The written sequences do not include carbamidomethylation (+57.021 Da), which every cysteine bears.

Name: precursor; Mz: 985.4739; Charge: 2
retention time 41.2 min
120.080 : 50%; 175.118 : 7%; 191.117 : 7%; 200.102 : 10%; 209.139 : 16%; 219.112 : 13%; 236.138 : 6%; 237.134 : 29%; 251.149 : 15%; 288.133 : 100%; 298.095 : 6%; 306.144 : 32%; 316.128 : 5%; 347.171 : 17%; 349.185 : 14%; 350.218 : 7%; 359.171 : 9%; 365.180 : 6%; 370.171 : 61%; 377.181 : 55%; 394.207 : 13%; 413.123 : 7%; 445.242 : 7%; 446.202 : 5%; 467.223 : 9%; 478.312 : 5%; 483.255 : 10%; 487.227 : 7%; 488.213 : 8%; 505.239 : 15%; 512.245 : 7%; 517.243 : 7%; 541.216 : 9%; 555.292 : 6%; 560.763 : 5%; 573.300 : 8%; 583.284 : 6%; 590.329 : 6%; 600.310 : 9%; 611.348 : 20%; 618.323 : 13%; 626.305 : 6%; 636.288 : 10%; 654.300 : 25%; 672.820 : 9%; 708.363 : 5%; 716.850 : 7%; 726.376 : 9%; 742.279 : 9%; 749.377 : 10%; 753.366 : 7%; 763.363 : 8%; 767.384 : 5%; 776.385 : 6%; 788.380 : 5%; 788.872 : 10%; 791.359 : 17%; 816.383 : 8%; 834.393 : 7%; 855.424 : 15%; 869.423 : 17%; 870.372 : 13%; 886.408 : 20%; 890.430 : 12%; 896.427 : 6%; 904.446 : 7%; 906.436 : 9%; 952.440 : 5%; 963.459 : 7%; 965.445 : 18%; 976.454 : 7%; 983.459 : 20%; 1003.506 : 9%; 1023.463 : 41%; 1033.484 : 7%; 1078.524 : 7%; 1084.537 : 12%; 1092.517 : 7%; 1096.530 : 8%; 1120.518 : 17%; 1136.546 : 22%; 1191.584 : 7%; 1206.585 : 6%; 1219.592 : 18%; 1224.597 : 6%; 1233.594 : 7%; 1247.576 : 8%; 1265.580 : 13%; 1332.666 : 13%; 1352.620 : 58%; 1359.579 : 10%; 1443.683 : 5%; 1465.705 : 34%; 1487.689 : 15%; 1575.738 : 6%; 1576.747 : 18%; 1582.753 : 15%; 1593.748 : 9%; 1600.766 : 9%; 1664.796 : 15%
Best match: GTFAQLSELHCDKLHVD
P(correct): 99%
Elemental formula: C85H132N24O28S
Theoretical neutral mass: 1968.9364 Da
Mass error: -1.6 ppm
Share of listed intensity explained: 67%
Neutral mass: 1968.933 Da
Peak identities: immonium F = 120.080, int(FA-CO) = 191.117, int(AQ) = 200.102, int(HV-CO) = 209.139, int(FA) = 219.112, int(HV) = 237.134, int(LH) = 251.149, b3-H2O = 288.133, int(HC) = 298.095, b3 = 306.144, int(FAQ) = 347.171, a4 = 349.185, int(LHV) = 350.218, b4-H2O = 359.171, y3 = 370.171, b4 = 377.181, int(HCD) = 413.123, int(SELH) = 467.223, int(KLHV) = 478.312, y4 = 483.255, b5-H2O = 487.227, b5-NH3 = 488.213, b5 = 505.239, int(CDKL) = 517.243, int(HCDK) = 541.216, a6 = 590.329, b6-H2O = 600.310, y5 = 611.348, b6 = 618.323, y6-H2O = 708.363, y6 = 726.376, y13-H2O++ = 788.380, y13-NH3++ = 788.872, b8-H2O = 816.383, b8 = 834.393, b15++ = 869.423, y7 = 886.408, y15++ = 906.436, y8 = 1023.463, b10 = 1084.537, y9 = 1136.546, y10-H2O = 1247.576, y10 = 1265.580, y11 = 1352.620, y12 = 1465.705, b13 = 1487.689, y13-H2O = 1575.738, y13-NH3 = 1576.747, b14-H2O = 1582.753, b14 = 1600.766, y14 = 1664.796

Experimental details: Organism(s): Homo sapiens. Experimental condition: clinical group: histologically normal; time: fetal; material: testis; extract: basic reversed-phase peptide fractionation; method: basic reversed-phase fractionation, LTQ Orbitrap Elite; fraction: 08. Ions fragmented via HCD.